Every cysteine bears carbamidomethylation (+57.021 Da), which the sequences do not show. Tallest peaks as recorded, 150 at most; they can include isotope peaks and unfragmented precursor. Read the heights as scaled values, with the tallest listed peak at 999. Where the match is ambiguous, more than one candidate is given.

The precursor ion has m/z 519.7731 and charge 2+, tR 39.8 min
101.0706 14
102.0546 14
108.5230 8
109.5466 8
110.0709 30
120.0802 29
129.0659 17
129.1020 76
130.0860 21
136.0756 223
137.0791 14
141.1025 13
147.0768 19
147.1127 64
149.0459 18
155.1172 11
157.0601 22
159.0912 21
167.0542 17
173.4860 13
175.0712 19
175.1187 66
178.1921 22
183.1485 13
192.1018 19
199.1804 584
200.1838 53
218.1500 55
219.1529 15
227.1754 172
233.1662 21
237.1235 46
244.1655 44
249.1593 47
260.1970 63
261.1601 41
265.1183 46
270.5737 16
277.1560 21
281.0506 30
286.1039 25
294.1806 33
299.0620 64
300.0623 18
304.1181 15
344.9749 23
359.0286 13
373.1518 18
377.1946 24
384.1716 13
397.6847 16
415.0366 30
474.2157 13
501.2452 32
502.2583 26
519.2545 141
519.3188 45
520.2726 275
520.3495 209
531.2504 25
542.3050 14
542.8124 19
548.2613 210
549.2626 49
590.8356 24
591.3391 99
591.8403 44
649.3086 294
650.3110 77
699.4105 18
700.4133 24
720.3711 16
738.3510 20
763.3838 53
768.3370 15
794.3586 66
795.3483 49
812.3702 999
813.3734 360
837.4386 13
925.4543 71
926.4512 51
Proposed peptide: LIYTGNMAR 99%
Chemical formula: C45H75N13O13S; Calculated mass: 1037.5328 Da; Precursor error: -1.1 ppm; Order not fixed by the main ion series: G5-N6, M7-A8
Peak assignments:
immonium Y	136.0756
immonium Y M+1	137.0791
y_1	175.1187
a_2	199.1804
a_2 M+1	200.1838
b_2	227.1754
internal YT-CO	237.1235
internal IY-CO	249.1593
internal YT	265.1183
internal IY	277.1560
y_3	377.1946
y_7-H2O^2	397.6847
y_4-NH3	474.2157
y_5	548.2613
y_5 M+1	549.2626
y_6	649.3086
y_6 M+1	650.3110
y_7-H2O	794.3586
y_7-NH3	795.3483
y_7	812.3702
y_7 M+1	813.3734
y_8	925.4543
y_8 M+1	926.4512

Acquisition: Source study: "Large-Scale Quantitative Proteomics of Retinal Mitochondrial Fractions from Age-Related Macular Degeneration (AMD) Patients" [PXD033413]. This sample is of Homo sapiens origin. Recorded for this sample: material: retinal pigment epithelium, organelle-enriched fraction; clinical group: no AMD (Minnesota Grading System stage 1). Proteins were digested with trypsin. Measured on Orbitrap Fusion Lumos.